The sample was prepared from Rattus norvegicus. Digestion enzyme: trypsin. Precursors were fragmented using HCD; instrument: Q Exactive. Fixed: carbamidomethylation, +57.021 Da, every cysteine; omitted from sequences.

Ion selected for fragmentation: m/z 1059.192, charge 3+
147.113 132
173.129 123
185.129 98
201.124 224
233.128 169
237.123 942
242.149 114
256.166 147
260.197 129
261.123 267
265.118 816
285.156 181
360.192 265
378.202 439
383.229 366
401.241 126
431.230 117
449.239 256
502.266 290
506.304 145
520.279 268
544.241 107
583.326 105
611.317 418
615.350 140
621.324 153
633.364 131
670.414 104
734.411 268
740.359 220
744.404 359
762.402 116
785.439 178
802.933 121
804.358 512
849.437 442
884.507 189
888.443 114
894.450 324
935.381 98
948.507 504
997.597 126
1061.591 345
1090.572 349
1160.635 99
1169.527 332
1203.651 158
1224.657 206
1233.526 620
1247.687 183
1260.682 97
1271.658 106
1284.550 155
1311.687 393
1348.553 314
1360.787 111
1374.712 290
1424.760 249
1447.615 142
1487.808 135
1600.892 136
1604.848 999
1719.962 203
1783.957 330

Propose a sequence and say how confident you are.
1. YPPGPVPWPVLGNLLQVDPSNMPYSM(+15.99)YK [99%]

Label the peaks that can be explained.
147.113 -> y1, 544.241 -> y4, 804.358 -> y6, 1233.526 -> y10, 1348.553 -> y11, 1447.615 -> y12, 261.123 -> b2, 611.317 -> b6, 894.450 -> b8, 1090.572 -> b10, 1203.651 -> b11, 1260.682 -> b12, 1374.712 -> b13, 1487.808 -> b14, 1600.892 -> b15, 740.359 -> y6-CH4SO, 1169.527 -> y10-CH4SO, 1284.550 -> y11-CH4SO, 233.128 -> a2, 583.326 -> a6, 285.156 -> int(LGN)
Another precursor seems to contribute: TYLAALETLDNGKPYVISYLVDLDM(+15.99)VLK/3 at m/z 1058.56, with 260.197 -> y2, 265.118 -> b2, 378.202 -> b3, 449.239 -> b4, 506.304 -> y4, 520.279 -> b5, 621.324 -> y5, 633.364 -> b6, 734.411 -> y6, 762.402 -> b7, 849.437 -> y7, 948.507 -> y8, 1061.591 -> y9, 1224.657 -> y10, 1311.687 -> y11, 1424.760 -> y12, 1783.957 -> y15